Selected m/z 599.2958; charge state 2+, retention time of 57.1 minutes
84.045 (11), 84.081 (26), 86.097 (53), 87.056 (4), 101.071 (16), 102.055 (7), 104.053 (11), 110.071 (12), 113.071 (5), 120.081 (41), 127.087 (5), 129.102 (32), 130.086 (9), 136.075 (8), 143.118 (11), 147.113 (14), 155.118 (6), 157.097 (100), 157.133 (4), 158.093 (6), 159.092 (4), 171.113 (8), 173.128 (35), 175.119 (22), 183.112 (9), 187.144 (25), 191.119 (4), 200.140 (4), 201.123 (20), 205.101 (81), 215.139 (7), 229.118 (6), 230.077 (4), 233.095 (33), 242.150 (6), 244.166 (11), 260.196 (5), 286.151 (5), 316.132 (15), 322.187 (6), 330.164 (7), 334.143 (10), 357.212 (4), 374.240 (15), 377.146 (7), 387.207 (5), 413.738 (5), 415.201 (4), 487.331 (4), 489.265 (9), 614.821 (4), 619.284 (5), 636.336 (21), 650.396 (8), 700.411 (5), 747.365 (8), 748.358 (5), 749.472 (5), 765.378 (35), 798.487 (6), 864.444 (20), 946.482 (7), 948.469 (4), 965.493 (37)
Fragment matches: 147.113 -> y1 +K; 260.196 -> y2 +L; 374.240 -> y3 +N; 489.265 -> y4 +D; 636.336 -> y5 +F; 765.378 -> y6 +E; 864.444 -> y7 +V; 965.493 -> y8 +T; 233.095 -> b2 +TM; 334.143 -> b3 +T; 129.102 -> y1-18; 130.086 -> y1-17; 357.212 -> y3-17; 747.365 -> y6-18; 748.358 -> y6-17; 948.469 -> y8-17; 316.132 -> b3-18; 415.201 -> b4-18; 205.101 -> a2; 173.128 -> internal TV-28; 183.112 -> internal TV-18; 201.123 -> internal TV; 229.118 -> internal VE; 230.077 -> internal DN; 330.164 -> internal TVE; 377.146 -> internal FDN; 84.045 -> imm. E-18; 84.081 -> imm. K-17; 86.097 -> imm. L/I; 87.056 -> imm. N; 102.055 -> imm. E; 104.053 -> imm. M; 120.081 -> imm. F
Call: TMTVEFDNLK
Confidence: near certain, 99%
Modifications: none; Molecular formula: C52H84N12O18S; Calculated mass: 1196.5747 Da; Share of listed intensity explained: 65%; Precursor neutral mass: 1196.577 Da

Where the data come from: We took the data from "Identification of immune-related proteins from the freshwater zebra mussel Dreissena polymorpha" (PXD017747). The sample was sourced from Dreissena polymorpha. Protein cleavage by trypsin. Mass spectrometer: Q Exactive HF.